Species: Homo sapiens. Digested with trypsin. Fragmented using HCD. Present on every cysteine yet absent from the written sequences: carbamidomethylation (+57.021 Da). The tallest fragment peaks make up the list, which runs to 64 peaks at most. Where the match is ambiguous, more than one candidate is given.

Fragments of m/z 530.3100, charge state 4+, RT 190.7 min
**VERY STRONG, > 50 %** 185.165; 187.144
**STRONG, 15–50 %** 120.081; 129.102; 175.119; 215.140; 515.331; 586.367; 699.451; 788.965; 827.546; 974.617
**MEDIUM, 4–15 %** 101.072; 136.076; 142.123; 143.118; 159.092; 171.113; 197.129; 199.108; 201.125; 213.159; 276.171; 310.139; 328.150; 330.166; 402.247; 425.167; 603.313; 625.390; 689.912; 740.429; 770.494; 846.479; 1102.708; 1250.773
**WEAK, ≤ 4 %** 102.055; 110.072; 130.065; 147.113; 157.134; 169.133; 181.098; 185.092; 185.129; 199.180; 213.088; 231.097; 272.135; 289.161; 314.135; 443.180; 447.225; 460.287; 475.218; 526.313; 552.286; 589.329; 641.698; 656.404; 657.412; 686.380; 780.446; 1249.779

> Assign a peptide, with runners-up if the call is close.
VLTIDPTEFKFKLALINR
Confidence: very likely, 90%

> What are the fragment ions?
y(1)	175.119
y(2)	289.161
y(3)	402.247
y(4)	515.331
y(5)	586.367
y(6)	699.451
y(7)	827.546
y(8)	974.617
y(9)	1102.708
y(10)	1249.779
y(10)²⁺	625.390
y(11)²⁺	689.912
y(13)²⁺	788.965
y(13)³⁺	526.313
y(14)²⁺	846.479
b(2)	213.159
y(2)-NH3	272.135
y(13)-NH3²⁺	780.446
a(2)	185.165
internal-LA-CO	157.134
internal-PT-CO	171.113
internal-PT-H2O	181.098
internal-DP-CO	185.092
internal-LA	185.129
internal-LT-CO	187.144
internal-LT-H2O	197.129
internal-PT	199.108
internal-DP	213.088
internal-LT	215.140
internal-TE	231.097
internal-FK	276.171
internal-PTE-H2O	310.139
internal-DPT	314.135
internal-PTE	328.150
internal-TID	330.166
internal-DPTE	443.180
internal-PTEF	475.218
internal-EFKF	552.286
internal-PTEFK	603.313
E immonium	102.055
F immonium	120.081

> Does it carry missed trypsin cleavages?
n = 2; after K10 and K12.